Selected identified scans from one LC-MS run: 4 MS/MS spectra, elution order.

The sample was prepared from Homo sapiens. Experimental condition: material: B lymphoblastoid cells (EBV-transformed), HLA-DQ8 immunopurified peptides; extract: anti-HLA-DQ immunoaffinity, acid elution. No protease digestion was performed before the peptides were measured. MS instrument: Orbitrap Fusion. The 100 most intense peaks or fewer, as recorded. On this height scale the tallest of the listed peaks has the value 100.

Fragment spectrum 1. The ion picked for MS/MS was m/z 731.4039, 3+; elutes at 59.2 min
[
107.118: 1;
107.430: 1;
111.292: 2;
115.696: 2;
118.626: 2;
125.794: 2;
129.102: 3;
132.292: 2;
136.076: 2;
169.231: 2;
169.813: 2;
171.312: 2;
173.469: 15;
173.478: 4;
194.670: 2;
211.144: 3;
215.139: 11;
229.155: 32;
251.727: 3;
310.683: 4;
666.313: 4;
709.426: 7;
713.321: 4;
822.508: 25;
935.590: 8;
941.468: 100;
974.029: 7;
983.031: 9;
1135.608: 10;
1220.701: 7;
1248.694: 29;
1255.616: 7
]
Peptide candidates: {"LPAKADLLLSTQPGREEGSPL": "90%"}
PTMs: none
Measured neutral mass: 2191.190 Da
Assignments: 941.468 y9, 229.155 y2, 822.508 b8, 935.590 b9, 709.426 b7, 211.144 b2

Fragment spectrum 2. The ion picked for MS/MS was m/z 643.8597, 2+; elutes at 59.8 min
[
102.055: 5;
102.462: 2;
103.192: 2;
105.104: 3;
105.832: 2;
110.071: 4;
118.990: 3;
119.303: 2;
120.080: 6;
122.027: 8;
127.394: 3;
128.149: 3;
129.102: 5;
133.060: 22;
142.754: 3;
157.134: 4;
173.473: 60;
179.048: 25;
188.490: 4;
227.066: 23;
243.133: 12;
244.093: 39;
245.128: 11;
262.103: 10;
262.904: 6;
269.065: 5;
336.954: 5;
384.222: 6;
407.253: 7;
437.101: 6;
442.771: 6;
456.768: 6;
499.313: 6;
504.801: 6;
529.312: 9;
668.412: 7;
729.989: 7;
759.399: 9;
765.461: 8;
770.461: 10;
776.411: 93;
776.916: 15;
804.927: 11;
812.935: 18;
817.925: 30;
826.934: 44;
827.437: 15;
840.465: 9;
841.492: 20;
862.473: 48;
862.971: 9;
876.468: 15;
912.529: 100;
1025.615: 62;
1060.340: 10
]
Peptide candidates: {"FPVGKGLAAALEN": "99%"}
PTMs: none
Measured neutral mass: 1285.705 Da
Assignments: 912.529 b10, 1025.615 b11, 244.093 y2-H2O, 133.060 y1, 841.492 b9, 245.128 b2, 770.461 b8, 262.103 y2, 529.312 b5, 120.080 imm F, 504.801 b11-NH3 2+, 456.768 b10 2+, 102.055 imm E

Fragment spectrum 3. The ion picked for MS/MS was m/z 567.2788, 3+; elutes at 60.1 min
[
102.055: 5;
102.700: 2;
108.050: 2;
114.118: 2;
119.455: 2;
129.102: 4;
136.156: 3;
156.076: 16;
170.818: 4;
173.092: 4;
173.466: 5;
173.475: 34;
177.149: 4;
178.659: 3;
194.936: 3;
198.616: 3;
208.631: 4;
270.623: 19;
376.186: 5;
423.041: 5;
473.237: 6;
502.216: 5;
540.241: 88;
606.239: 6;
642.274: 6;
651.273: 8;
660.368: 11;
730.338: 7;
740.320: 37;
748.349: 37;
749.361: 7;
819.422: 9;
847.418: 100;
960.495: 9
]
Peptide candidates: {"KIDFEDVIAEPEGTH": "90%"}
PTMs: none
Measured neutral mass: 1698.815 Da
Assignments: 847.418 b7, 540.241 y5, 748.349 b6, 740.320 y7, 270.623 y5 2+, 156.076 y1, 819.422 a7, 960.495 b8, 651.273 y6-H2O, 730.338 b6-H2O, 102.055 imm E, 376.186 IDF internal

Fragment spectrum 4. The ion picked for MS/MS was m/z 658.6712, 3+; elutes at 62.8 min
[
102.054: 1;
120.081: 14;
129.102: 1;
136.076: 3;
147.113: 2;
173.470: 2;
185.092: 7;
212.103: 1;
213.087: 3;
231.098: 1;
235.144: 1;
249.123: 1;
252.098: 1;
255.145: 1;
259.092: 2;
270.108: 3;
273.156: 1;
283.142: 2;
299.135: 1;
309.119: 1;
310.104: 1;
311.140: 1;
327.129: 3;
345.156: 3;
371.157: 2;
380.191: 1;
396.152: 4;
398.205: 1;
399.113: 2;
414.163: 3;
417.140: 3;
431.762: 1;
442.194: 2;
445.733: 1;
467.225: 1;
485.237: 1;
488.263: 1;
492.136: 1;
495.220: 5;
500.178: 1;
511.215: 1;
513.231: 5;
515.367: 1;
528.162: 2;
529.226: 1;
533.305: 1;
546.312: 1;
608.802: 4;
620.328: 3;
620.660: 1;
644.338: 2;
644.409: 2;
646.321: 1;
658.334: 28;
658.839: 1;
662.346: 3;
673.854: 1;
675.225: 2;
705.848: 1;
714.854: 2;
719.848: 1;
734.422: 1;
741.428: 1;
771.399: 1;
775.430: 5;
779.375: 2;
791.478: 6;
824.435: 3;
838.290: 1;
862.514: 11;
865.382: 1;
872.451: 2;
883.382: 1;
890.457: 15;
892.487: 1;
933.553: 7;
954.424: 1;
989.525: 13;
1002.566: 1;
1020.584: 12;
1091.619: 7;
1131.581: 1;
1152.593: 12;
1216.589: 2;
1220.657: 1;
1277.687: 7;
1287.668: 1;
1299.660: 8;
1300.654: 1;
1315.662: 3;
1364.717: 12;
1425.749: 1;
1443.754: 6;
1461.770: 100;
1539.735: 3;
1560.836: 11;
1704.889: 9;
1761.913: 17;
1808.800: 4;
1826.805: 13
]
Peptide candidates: {"DPGGSVPSGEASAAFERLVK": "99%"}
PTMs: none
Measured neutral mass: 1972.992 Da
Assignments: 1461.770 y14, 1761.913 y18, 120.081 imm F, 1364.717 y13, 1020.584 y9, 1560.836 y15, 862.514 y7, 1704.889 y17, 1277.687 y12, 1091.619 y10, 185.092 a2, 933.553 y8, 791.478 y6, 1443.754 y14-H2O, 495.220 b6-H2O, 513.231 b6, 396.152 b5-H2O, 414.163 b5, 824.435 y16 2+, 327.129 b4, 213.087 b2, 270.108 b3, 620.328 y19 3+, 872.451 y18-H2O 2+, 644.409 y5, 371.157 PSGE internal, 442.194 PSGEA internal, 147.113 y1, 620.660 y19 3+ iso1, 883.382 b10, 431.762 y7 2+, 252.098 b3-H2O, 299.135 a4, 485.237 a6, 546.312 y10 2+, 102.054 imm E, 529.226 PSGEAS internal, 212.103 PGG internal, 398.205 PGGSV internal, 309.119 b4-H2O, 129.102 y1-H2O, 515.367 y4, 954.424 b11, 673.854 y13-H2O 2+, 1002.566 y9-H2O, 1220.657 y11